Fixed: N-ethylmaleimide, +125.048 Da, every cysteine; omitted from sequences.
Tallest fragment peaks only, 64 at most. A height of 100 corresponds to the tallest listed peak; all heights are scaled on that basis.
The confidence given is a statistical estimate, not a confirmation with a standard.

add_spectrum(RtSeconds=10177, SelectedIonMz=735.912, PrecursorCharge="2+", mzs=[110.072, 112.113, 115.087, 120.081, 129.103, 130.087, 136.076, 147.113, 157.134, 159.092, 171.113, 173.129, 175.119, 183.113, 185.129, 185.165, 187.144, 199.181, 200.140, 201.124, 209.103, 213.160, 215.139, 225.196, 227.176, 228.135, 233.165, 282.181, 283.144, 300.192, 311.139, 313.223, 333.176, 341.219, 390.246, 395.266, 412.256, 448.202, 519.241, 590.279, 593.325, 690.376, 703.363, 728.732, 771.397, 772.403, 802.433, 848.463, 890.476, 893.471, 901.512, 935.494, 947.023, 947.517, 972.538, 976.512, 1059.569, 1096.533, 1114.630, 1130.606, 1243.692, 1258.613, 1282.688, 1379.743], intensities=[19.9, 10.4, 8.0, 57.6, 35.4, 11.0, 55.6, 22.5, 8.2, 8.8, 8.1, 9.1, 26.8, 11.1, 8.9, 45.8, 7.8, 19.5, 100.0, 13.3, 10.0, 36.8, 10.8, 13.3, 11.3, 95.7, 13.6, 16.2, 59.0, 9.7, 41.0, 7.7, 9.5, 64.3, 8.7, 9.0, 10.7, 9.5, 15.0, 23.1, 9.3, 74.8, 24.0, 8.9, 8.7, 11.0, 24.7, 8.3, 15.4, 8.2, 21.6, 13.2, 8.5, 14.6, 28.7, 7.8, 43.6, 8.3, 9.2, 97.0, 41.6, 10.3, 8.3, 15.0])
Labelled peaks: 129.10 is y1-H2O | 130.09 is y1-NH3 | 147.11 is y1 | 157.13 is int(IA-CO) | 171.11 is int(GL) | 185.13 is int(IA) | 185.17 is int(LV-CO) | 199.18 is int(LI-CO) | 200.14 is a2 | 213.16 is int(LV) | 227.18 is int(LI) | 228.14 is b2 | 313.22 is a3 | 333.18 is y3 | 341.22 is b3 | 412.26 is b4 | 448.20 is y4 | 519.24 is y5 | 590.28 is y6 | 703.36 is y7 | 802.43 is y8 | 972.54 is y10 | 1059.57 is y11 | 1130.61 is y12 | 1243.69 is y13
Candidates, best first: {"NLIASGLVLAADGQ[Deamidated]K": "very high"}
Modifications: deamidation on Q14
Matched intensity: 54%
Backbone bonds with an ion: 11 of 14
From protein: Isoleucine--tRNA ligase, cytoplasmic (IleRS, Q8MSW0)
Organism: Drosophila melanogaster
Neutral mass: 1469.809 Da
Residues whose order the peaks leave open: N1-L2, G6-L7, G13-Q14

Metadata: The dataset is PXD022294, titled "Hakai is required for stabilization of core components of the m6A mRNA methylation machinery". The sample was sourced from Drosophila melanogaster. Recorded for this sample: strain: S2R+; material: cells; genotype: control knockdown (lacZ dsRNA). Digest: trypsin. Fragmentation was carried out by HCD, with Q Exactive Plus as the instrument.